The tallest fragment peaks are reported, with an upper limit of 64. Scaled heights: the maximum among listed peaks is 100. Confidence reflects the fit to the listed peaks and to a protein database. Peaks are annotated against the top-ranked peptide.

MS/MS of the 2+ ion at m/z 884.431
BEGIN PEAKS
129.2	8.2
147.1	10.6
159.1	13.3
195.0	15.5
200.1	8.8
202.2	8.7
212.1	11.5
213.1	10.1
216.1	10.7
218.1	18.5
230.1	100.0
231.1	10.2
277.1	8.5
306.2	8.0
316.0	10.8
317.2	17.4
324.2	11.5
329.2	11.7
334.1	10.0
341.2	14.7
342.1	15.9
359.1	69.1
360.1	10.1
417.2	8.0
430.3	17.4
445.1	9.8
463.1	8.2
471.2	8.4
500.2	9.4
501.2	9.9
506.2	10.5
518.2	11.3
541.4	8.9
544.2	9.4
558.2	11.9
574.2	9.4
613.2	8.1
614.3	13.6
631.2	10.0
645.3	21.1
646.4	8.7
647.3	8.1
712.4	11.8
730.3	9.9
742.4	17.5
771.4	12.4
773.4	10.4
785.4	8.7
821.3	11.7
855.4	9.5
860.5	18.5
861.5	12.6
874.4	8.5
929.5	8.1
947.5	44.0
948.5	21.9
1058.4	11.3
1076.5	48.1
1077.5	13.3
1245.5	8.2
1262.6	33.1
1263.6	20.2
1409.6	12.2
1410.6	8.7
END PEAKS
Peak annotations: 129.2: y1-H2O, 147.1: y1, 159.1: W immonium, 200.1: y2-H2O, 202.2: a2, 212.1: b2-H2O, 218.1: y2, 230.1: b2, 317.2: y3, 341.2: b3-H2O, 342.1: b3-NH3, 359.1: b3, 360.1: b3 13C, 430.3: y4, 506.2: b4, 558.2: y5, 645.3: y6, 646.4: y6 13C, 773.4: y7, 821.3: b6, 860.5: y8, 861.5: y8 13C, 929.5: y9-H2O, 947.5: y9, 948.5: y9 13C, 1076.5: y10, 1077.5: y10 13C, 1262.6: y11, 1263.6: y11 13C, 1409.6: y12, 1410.6: y12 13C
Top candidate: TQEFWESSQSQLVAK, probability 99%
PTMs: none | Chemical formula: C78H118N20O27 | Theoretical neutral mass: 1766.8475 Da | Matched intensity: 65% | Taxon: Trichodesmium erythraeum | Order taken from the database: T1-Q2

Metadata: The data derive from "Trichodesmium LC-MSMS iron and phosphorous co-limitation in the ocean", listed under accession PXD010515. The sample was obtained from Trichodesmium erythraeum IMS101. The sample: strain: IMS101. For digestion, trypsin was used. These spectra were measured on Orbitrap Fusion. Fragment masses are of low resolution, good to about 0.5 m/z.